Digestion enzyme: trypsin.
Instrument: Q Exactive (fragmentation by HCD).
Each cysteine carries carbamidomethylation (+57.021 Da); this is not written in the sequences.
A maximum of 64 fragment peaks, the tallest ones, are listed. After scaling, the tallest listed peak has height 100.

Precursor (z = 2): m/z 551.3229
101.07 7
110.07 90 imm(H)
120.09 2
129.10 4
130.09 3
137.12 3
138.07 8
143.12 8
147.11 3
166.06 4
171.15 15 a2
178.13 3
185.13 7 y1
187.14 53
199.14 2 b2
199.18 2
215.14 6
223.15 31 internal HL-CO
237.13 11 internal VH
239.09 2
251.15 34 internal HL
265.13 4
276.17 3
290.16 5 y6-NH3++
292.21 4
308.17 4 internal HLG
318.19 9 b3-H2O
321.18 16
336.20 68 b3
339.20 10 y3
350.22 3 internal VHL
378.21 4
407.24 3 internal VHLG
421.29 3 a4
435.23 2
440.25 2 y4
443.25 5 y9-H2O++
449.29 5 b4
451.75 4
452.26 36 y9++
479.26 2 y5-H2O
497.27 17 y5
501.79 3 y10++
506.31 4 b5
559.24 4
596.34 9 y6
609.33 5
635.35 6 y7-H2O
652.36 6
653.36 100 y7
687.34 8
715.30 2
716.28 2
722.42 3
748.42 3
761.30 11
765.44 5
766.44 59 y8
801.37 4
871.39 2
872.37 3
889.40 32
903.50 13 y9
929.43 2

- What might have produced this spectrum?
  VVHLGVGTPGR(+10.01), 99%